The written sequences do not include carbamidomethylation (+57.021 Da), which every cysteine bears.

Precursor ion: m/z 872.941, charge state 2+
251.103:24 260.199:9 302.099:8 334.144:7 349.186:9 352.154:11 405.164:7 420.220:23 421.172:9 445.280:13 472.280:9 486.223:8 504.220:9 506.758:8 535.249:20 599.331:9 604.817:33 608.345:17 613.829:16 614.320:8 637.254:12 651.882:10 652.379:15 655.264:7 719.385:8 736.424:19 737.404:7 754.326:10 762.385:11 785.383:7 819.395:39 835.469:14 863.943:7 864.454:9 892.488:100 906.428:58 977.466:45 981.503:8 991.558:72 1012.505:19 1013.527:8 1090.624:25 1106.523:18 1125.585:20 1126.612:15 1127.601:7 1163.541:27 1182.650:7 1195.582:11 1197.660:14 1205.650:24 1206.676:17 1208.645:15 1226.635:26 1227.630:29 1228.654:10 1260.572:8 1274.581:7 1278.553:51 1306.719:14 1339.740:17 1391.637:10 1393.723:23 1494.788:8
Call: SYTSTDVVGVQYGGALK
Confidence in the match: 0.99
Also possible: none found
Modified residues: none | Calculated mass: 1743.8679 Da | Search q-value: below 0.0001 | Species: Myxococcus xanthus
Matched peaks: 251.103 -> b2 | 260.199 -> y2 | 334.144 -> b3-H2O | 352.154 -> b3 | 405.164 -> internal TSTD | 421.172 -> b4-H2O | 445.280 -> y5 | 608.345 -> y6 | 637.254 -> b6-H2O | 655.264 -> b6 | 719.385 -> y7-NH3 | 754.326 -> b7 | 835.469 -> y8 | 863.943 -> precursor-H2O^2 | 892.488 -> y9 | 991.558 -> y10 | 1090.624 -> y11 | 1205.650 -> y12 | 1306.719 -> y13 | 1393.723 -> y14 | 1494.788 -> y15

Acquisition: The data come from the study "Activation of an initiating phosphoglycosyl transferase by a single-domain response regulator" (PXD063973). Material from Myxococcus xanthus DK 1622 was analysed. The sample: strain: DK1622 background; material: cells. Digest: trypsin. Data were collected with HCD fragmentation on Orbitrap Exploris 480.